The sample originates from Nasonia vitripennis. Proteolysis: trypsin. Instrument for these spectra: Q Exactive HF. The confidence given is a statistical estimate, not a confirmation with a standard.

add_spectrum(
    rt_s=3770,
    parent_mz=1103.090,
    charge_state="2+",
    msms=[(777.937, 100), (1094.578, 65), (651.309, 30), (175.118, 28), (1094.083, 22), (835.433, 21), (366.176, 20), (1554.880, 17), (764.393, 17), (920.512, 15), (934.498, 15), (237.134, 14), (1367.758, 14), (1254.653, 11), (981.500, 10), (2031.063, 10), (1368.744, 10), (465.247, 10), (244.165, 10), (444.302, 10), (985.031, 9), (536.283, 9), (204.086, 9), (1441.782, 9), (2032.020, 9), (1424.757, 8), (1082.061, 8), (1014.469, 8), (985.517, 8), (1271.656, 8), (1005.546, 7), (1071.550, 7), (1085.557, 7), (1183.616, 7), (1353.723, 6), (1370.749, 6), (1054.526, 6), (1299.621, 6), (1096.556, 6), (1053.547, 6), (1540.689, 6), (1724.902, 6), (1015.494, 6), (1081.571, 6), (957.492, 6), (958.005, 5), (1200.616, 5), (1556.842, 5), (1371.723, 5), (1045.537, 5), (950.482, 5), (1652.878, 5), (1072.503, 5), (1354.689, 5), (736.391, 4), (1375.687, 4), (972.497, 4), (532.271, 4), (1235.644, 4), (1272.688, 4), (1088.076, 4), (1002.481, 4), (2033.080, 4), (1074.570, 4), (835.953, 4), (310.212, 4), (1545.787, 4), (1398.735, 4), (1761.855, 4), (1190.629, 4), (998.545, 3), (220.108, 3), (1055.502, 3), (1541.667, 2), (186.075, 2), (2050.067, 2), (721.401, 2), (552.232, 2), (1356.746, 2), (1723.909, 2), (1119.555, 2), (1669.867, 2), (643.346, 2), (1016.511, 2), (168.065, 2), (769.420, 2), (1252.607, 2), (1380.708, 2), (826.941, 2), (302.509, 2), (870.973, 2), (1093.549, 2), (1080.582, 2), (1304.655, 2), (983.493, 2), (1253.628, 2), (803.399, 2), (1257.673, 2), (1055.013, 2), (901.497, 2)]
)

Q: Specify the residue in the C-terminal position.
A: Arginine, written R.

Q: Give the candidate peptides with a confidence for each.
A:
#1 VHEVADIAVANANAAVSELRR, 0.99

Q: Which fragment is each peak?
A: 175.118 = y1; 237.134 = b2; 366.176 = b3; 444.302 = y3; 465.247 = b4; 536.283 = b5; 643.346 = y5-NH3; 651.309 = b6; 721.401 = y14++; 764.393 = b7; 769.420 = y15-NH3++; 777.937 = y15++; 826.941 = y16-NH3++; 835.433 = b8; 870.973 = y17++; 920.512 = y18++; 934.498 = b9; 985.031 = y19++; 998.545 = y9-NH3; 1005.546 = b10; 1053.547 = y20++; 1094.083 = p-H2O++; 1094.578 = p-NH3++; 1183.616 = y11-NH3; 1190.629 = b12; 1254.653 = y12-NH3; 1304.655 = b13; 1353.723 = y13-NH3; 1370.749 = y13; 1375.687 = b14; 1424.757 = y14-NH3; 1441.782 = y14; 1545.787 = b16; 1554.880 = y15; 1652.878 = y16-NH3; 1723.909 = y17-NH3; 1761.855 = b18; 2031.063 = b20